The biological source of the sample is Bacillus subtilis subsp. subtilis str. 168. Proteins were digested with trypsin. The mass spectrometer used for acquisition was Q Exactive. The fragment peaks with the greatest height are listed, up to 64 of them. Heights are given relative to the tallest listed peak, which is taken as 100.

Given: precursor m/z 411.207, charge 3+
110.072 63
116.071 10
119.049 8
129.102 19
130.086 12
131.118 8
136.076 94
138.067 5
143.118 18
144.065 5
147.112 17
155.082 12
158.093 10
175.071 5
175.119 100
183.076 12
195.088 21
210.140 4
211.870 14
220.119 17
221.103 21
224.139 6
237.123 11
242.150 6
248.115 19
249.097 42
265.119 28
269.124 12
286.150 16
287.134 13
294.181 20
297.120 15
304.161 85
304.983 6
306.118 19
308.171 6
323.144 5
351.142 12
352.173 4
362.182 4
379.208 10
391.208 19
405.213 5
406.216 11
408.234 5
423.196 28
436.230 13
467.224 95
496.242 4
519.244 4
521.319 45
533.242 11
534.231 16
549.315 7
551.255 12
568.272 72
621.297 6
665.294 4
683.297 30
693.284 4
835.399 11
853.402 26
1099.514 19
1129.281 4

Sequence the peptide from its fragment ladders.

The precursor's neutral mass is 1230.599 Da, given m/z 411.207 and charge 3+.

y ions read from the C-terminal end; the starting point is water plus a proton (19.018):
y1 175.119: +156.101 = R
y2 304.161: +129.042 = E
y3 467.224: +163.063 = Y
y4 568.272: +101.048 = T
y5 683.297: +115.025 = D
y7 853.402: +170.105 = possibly A + V, or G + L/I (order not shown)
Taking the last y ion from MH+ leaves 378.20 = an unassigned stretch

b ions: N-terminus first, starting mass one proton (1.007):
b2 242.150: +241.143 = possibly L/I + Q (order not shown)
b3 379.208: +137.058 = H
b4 436.230: +57.022 = G
b5 549.315: +113.085 = L/I

Reading, N- to C-terminus: <241.143>HGLDTYER (unresolved stretches are given as masses). L is written for L/I.

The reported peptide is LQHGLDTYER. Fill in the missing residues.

Gap 241.143 -> LQ (241.143)
Total: 1230.599 Da calculated, 1230.599 Da from the precursor.

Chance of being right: 0.99
Marked peaks: 175.119 = y1, 467.224 = y3, 136.076 = immonium Y, 304.161 = y2, 568.272 = y4, 110.072 = immonium H, 521.319 = a5, 683.297 = y5, 423.196 = internal-HGLD, 265.119 = internal-TY, 853.402 = y7, 195.088 = internal-HG, 286.150 = y2-18, 436.230 = b4, 287.134 = y2-17, 237.123 = internal-TY-28, 835.399 = y7-18, 379.208 = b3, 158.093 = y1-17, 549.315 = b5, 308.171 = internal-HGL, 224.139 = b2-18, 242.150 = b2, 408.234 = a4, 323.144 = internal-QHG, 362.182 = b3-17, 665.294 = y5-18